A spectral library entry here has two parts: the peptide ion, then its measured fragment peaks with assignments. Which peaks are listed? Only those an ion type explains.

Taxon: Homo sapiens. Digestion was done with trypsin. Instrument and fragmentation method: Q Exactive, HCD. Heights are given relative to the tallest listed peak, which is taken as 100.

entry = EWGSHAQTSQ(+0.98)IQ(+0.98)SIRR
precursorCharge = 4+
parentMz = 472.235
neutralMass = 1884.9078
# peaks
159.09(18) <W immonium>
173.13(14) <internal SI-CO>
175.12(31) <y1>
201.12(8) <internal SI>
209.10(11) <internal HA>
225.10(24) <internal SH>
264.11(12) <internal GSH-H2O>
266.17(18) <y4 2+>
282.12(28) <internal GSH>
288.13(9) <a2>
298.12(20) <b2-H2O>
353.16(11) <internal GSHA>
387.24(30) <y6 2+>
451.76(19) <y7 2+>
476.25(56) <y12 3+>
495.27(41) <y8 2+>
505.26(10) <y13 3+>
514.31(12) <y4-NH3>
524.27(43) <y14 3+>
524.60(48) <y14 3+ isotope>
531.34(8) <y4>
545.80(40) <y9 2+>
579.23(10) <b5-H2O>
600.82(10) <y10-H2O 2+>
601.32(24) <y10-NH3 2+>
609.83(45) <y10 2+>
636.34(11) <y11-H2O 2+>
636.84(12) <y11-H2O 2+ isotope>
643.35(18) <y5-NH3>
645.34(100) <y11 2+>
660.39(7) <y5>
713.88(7) <y12 2+>
Match confidence: 99%